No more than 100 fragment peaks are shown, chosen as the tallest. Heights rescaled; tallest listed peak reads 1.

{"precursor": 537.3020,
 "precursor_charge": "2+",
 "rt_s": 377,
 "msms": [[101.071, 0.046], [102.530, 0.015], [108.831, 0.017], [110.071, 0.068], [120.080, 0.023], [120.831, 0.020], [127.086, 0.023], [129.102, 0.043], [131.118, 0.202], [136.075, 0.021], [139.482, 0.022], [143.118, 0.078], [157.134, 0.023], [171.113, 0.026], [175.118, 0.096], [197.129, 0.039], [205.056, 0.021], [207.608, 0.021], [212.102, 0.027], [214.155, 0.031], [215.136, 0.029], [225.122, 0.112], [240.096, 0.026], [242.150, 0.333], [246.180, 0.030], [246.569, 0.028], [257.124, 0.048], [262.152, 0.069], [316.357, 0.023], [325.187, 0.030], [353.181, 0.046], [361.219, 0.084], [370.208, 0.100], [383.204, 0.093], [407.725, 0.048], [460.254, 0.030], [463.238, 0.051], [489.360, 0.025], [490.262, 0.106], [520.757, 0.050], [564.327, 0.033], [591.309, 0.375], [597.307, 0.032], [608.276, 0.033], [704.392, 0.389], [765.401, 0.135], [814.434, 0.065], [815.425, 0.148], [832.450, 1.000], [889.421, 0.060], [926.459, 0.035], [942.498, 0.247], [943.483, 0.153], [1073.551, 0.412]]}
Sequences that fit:
1. LQQLTEVSR, 99%
PTMs: none; Molecular formula: C45H80N14O16; Explained intensity: 65%; Cleavages seen: 7 of 8; Precursor neutral mass: 1072.589 Da; Residues the ladder does not order: L1-Q2
Annotated peaks: 101.071 is imm Q, 175.118 is y1, 214.155 is a2, 225.122 is b2-17, 242.150 is b2, 257.124 is internal-QQ, 262.152 is y2, 353.181 is b3-17, 361.219 is y3, 370.208 is b3, 407.725 is y7-18(2+), 490.262 is y4, 591.309 is y5, 704.392 is y6, 814.434 is y7-18, 815.425 is y7-17, 832.450 is y7, 942.498 is y8-18, 943.483 is y8-17

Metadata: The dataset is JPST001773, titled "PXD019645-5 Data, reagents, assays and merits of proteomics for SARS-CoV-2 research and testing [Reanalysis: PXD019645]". The protease used was trypsin. Analysis was carried out on Orbitrap Fusion Lumos.